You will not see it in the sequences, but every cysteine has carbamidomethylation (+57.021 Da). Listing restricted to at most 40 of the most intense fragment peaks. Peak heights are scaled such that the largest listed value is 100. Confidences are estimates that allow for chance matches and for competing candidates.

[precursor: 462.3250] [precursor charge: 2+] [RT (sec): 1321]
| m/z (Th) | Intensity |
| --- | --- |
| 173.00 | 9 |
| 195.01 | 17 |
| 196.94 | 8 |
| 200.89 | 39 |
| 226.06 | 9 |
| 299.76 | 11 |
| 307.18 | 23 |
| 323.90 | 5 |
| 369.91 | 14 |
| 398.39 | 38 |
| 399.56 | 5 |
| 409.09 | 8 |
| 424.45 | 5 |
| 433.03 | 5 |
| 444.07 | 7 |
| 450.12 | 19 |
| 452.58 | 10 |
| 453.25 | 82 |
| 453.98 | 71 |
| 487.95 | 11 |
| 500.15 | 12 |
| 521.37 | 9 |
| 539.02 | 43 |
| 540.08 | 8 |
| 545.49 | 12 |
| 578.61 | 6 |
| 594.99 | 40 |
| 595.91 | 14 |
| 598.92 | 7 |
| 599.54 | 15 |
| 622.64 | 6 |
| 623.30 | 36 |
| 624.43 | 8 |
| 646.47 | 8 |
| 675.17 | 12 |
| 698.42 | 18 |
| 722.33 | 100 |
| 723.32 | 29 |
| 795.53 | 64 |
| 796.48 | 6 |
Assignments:
500.15,y4
599.54,y5
698.42,y6
795.53,y7
398.39,y7^2+
226.06,b2
424.45,b4
307.18,b3-H2O
453.25,parent-H2O^2+
796.48,y7 M+1
ID: KPVVLVIR, 98%
Calculated monoisotopic mass: 922.6328 Da
Error: +2.9 ppm
Intensity explained: 32%
Backbone bonds with an ion: 4 of 7
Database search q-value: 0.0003
Source protein: 2,3-bisphosphoglycerate-independent phosphoglycerate mutase (gpmI, B2UMU5)
Location: 5-12
Taxon: Akkermansia muciniphila
Precursor neutral mass: 922.635 Da

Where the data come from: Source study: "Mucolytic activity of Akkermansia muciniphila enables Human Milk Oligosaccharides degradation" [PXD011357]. The sample originates from Akkermansia muciniphila ATCC BAA-835. Sample details: strain: Muc T (ATCC BAA-835); material: cells; genotype: wild type; medium: basal medium with 0.5% purified mucin; time: 15 h. Proteins were proteolysed with trypsin. Setup: LTQ Orbitrap, CID. Fragment masses are of low resolution, good to about 0.5 m/z.